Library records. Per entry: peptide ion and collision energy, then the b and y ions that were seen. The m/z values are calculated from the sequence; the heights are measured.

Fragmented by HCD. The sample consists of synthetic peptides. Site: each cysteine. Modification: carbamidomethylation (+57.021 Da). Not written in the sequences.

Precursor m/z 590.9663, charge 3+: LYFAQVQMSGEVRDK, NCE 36
m=147.113;h=10 (y1)
m=262.140;h=3 (y2)
m=277.155;h=39 (b2)
m=352.190;h=2 (y6++)
m=395.706;h=3 (y7++)
m=418.241;h=15 (y3)
m=424.223;h=6 (b3)
m=495.260;h=3 (b4)
m=517.309;h=31 (y4)
m=574.790;h=8 (y10++)
m=623.319;h=2 (b5)
m=638.819;h=3 (y11++)
m=646.352;h=6 (y5)
m=674.338;h=14 (y12++)
m=703.373;h=40 (y6)
m=722.387;h=3 (b6)
m=747.872;h=14 (y13++)
m=790.405;h=86 (y7)
m=921.446;h=100 (y8)
m=1049.504;h=84 (y9)
m=1148.573;h=53 (y10)
m=1276.631;h=10 (y11)
m=1347.669;h=3 (y12)

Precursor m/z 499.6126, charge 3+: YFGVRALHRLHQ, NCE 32
m=147.076;h=10 (y1)
m=311.139;h=3 (b2)
m=345.693;h=1 (y5++)
m=368.160;h=1 (b3)
m=397.219;h=1 (y3)
m=402.235;h=1 (y6++)
m=437.754;h=1 (y7++)
m=472.759;h=1 (b8++)
m=515.805;h=1 (y8++)
m=550.809;h=4 (b9++)
m=553.320;h=2 (y4)
m=565.339;h=2 (y9++)
m=593.849;h=100 (y10++)
m=607.351;h=2 (b10++)
m=623.330;h=1 (b5)
m=667.384;h=89 (y11++)
m=675.881;h=18 (b11++)
m=690.379;h=3 (y5)
m=694.367;h=1 (b6)
m=803.464;h=1 (y6)
m=807.451;h=1 (b7)
m=874.501;h=1 (y7)
m=944.510;h=1 (b8)
m=1213.695;h=1 (b10)

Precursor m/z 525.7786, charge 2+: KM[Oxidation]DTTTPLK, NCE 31
m=147.113;h=78 (y1)
m=260.197;h=19 (y2)
m=276.138;h=6 (b2)
m=357.250;h=100 (y3)
m=391.165;h=4 (b3)
m=458.297;h=10 (y4)
m=660.393;h=20 (y6)
m=694.308;h=69 (b6)
m=775.420;h=48 (y7)
m=904.444;h=30 (b8)
m=922.455;h=50 (y8)

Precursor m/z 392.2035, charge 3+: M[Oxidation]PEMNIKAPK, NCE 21
m=147.113;h=16 (y1)
m=222.152;h=3 (y4++)
m=244.166;h=12 (y2)
m=245.095;h=6 (b2)
m=278.694;h=2 (y5++)
m=315.203;h=14 (y3)
m=335.716;h=5 (y6++)
m=401.236;h=8 (y7++)
m=443.298;h=51 (y4)
m=465.758;h=24 (y8++)
m=514.284;h=100 (y9++)
m=619.221;h=7 (b5)
m=670.425;h=3 (y6)
m=801.465;h=4 (y7)

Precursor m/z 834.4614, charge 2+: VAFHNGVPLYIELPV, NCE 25
m=215.139;h=100 (y2)
m=328.223;h=9 (y3)
m=411.716;h=1 (b8++)
m=455.240;h=1 (b4)
m=457.266;h=1 (y4)
m=468.259;h=2 (b9++)
m=549.790;h=22 (b10++)
m=569.283;h=2 (b5)
m=570.350;h=1 (y5)
m=606.332;h=18 (b11++)
m=626.305;h=2 (b6)
m=670.854;h=34 (b12++)
m=725.373;h=36 (b7)
m=727.396;h=6 (b13++)
m=775.922;h=1 (b14++)
m=822.426;h=1 (b8)
m=935.510;h=9 (b9)
m=943.550;h=4 (y8)
m=1098.573;h=14 (b10)
m=1211.657;h=7 (b11)
m=1340.700;h=15 (b12)
m=1453.784;h=38 (b13)

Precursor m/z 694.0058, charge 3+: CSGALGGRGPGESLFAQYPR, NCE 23
m=272.172;h=8 (y2)
m=376.129;h=5 (b4)
m=391.203;h=8 (y6++)
m=435.235;h=10 (y3)
m=489.213;h=17 (b5)
m=491.261;h=3 (y8++)
m=546.234;h=3 (b6)
m=550.251;h=7 (b12++)
m=555.783;h=2 (y9++)
m=563.294;h=16 (y4)
m=593.767;h=16 (b13++)
m=632.820;h=5 (y11++)
m=634.331;h=27 (y5)
m=650.309;h=24 (b14++)
m=661.330;h=3 (y12++)
m=723.843;h=17 (b15++)
m=739.381;h=5 (y13++)
m=759.357;h=8 (b8)
m=759.362;h=8 (b16++)
m=767.892;h=14 (y14++)
m=781.399;h=45 (y6)
m=796.402;h=100 (y15++)
m=823.391;h=7 (b17++)
m=852.944;h=25 (y16++)
m=894.483;h=7 (y7)
m=904.923;h=3 (b18++)
m=916.974;h=5 (y18++)
m=981.515;h=11 (y8)
m=1299.611;h=3 (b14)

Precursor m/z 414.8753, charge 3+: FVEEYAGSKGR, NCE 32
m=175.119;h=47 (y1)
m=224.137;h=6 (y4++)
m=232.140;h=13 (y2)
m=247.144;h=10 (b2)
m=252.648;h=17 (y5++)
m=288.167;h=34 (y6++)
m=360.235;h=8 (y3)
m=369.698;h=49 (y7++)
m=434.220;h=20 (y8++)
m=447.267;h=17 (y4)
m=498.741;h=27 (y9++)
m=504.289;h=100 (y5)
m=575.326;h=99 (y6)
m=738.389;h=60 (y7)
m=867.432;h=11 (y8)

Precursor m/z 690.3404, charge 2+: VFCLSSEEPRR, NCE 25
m=175.119;h=64 (y1)
m=247.144;h=16 (b2)
m=407.175;h=37 (b3)
m=428.273;h=100 (y3)
m=557.315;h=50 (y4)
m=567.272;h=38 (y9++)
m=640.806;h=29 (y10++)
m=860.422;h=17 (y7)
m=952.408;h=21 (b8)

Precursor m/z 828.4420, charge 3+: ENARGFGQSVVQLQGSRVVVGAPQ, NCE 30
m=147.076;h=17 (y1)
m=244.129;h=100 (y2)
m=315.130;h=1 (b3)
m=315.166;h=3 (y3)
m=372.188;h=2 (y4)
m=471.256;h=2 (y5)
m=474.220;h=1 (b9++)
m=523.754;h=1 (b10++)
m=573.289;h=1 (b11++)
m=637.318;h=1 (b12++)
m=693.860;h=1 (b13++)
m=825.494;h=1 (y8)
m=860.401;h=1 (b8)
m=907.966;h=2 (b17++)
m=912.526;h=1 (y9)
m=947.433;h=2 (b9)
m=957.501;h=2 (b18++)
m=969.548;h=5 (y10)
m=1007.035;h=5 (b19++)
m=1007.047;h=5 (y20++)
m=1046.501;h=2 (b10)
m=1056.569;h=9 (b20++)
m=1085.080;h=6 (b21++)
m=1085.098;h=6 (y21++)
m=1097.606;h=4 (y11)
m=1120.598;h=32 (b22++)
m=1120.617;h=32 (y22++)
m=1145.570;h=1 (b11)
m=1210.690;h=1 (y12)
m=1273.628;h=1 (b12)
m=1338.749;h=1 (y13)